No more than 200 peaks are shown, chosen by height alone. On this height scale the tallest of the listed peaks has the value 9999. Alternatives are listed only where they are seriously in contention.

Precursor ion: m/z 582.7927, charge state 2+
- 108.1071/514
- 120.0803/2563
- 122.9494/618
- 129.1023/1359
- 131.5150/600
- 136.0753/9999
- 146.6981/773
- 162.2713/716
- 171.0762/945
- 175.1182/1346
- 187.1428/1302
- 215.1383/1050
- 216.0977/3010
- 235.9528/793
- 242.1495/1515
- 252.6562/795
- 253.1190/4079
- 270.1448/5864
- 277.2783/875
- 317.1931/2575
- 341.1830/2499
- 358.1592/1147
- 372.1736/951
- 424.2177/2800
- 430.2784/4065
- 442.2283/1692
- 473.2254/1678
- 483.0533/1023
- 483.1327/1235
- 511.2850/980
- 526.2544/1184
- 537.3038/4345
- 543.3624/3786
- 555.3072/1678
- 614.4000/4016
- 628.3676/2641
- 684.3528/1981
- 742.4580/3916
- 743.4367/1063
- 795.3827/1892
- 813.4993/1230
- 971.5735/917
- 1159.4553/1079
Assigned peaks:
136.0753 → immonium Y
171.0762 → b2+
187.1428 → int. TI-CO
215.1383 → int. TI
242.1495 → a3+
253.1190 → y2+
270.1448 → b3+
341.1830 → b4+
358.1592 → int. EEV
372.1736 → int. IEE
424.2177 → b5-H2O+
442.2283 → b5+
473.2254 → int. TIEE
537.3038 → b6-H2O+
555.3072 → b6+
684.3528 → b7+
795.3827 → b8-H2O+
ID: [Formyl]-AAVATIEEVYA (0.85); or something else (0.15)
PTMs: formylation on the N-terminus; Elemental formula: C52H81N11O19; Calculated mass: 1163.5710 Da; Precursor error: -0.1 ppm; Intensity explained: 51%; Backbone bonds with an ion: 7 of 10; Precursor neutral mass: 1163.571 Da; Residues the ladder does not order: A1-A2, E8-V9, Y10-A11

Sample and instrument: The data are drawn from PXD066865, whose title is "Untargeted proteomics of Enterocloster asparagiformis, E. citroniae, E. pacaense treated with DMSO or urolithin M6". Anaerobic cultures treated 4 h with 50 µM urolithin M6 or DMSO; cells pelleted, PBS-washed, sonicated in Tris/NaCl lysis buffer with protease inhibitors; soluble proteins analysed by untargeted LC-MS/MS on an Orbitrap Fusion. Sample details: material: cell lysate; treatment: vehicle (DMSO); time: 4 h. Protease for the digest: trypsin. Spectra from Orbitrap Fusion.